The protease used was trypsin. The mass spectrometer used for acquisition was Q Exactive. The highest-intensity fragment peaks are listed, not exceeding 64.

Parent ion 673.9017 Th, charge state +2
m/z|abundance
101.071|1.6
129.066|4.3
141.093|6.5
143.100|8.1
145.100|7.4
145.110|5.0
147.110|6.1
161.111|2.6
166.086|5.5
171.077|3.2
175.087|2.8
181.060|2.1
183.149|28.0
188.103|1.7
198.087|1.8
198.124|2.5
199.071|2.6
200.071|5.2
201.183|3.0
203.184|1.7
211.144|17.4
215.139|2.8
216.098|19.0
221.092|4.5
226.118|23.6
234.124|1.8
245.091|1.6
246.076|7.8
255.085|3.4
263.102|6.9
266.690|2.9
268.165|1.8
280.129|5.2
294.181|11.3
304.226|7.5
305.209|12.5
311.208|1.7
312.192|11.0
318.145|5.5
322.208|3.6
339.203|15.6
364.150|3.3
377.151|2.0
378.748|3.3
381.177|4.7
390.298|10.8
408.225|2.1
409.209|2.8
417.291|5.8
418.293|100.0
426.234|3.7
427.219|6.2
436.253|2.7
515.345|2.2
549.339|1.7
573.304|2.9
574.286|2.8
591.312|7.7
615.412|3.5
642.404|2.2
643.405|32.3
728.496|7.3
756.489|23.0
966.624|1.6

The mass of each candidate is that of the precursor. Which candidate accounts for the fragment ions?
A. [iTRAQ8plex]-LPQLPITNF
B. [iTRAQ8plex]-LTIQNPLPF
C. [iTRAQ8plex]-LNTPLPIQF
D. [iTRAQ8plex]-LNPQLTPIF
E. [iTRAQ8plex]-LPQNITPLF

The peptide is [iTRAQ8plex]-LPQLPITNF (A). Matched b and y ions per candidate: 9 for A, 2 for B, 2 for C, 2 for D and 4 for E.

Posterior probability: 0.99
Peak assignments: 101.071 = Imm-Q, 166.086 = y1, 183.149 = int. LP-28, 188.103 = int. TN-28, 198.087 = int. TN-18, 198.124 = int. PQ-28, 211.144 = int. LP, 215.139 = int. IT, 216.098 = int. TN, 226.118 = int. PQ, 263.102 = y2-17, 280.129 = y2, 294.181 = int. PIT-18, 305.209 = whole tag, 312.192 = int. PIT, 339.203 = int. PQL, 364.150 = y3-17, 381.177 = y3, 390.298 = a1, 418.293 = b1, 426.234 = int. PITN, 436.253 = int. PQLP, 515.345 = b2, 549.339 = int. PQLPI, 573.304 = y5-18, 574.286 = y5-17, 591.312 = y5, 615.412 = a3, 643.405 = b3, 728.496 = a4, 756.489 = b4, 966.624 = b6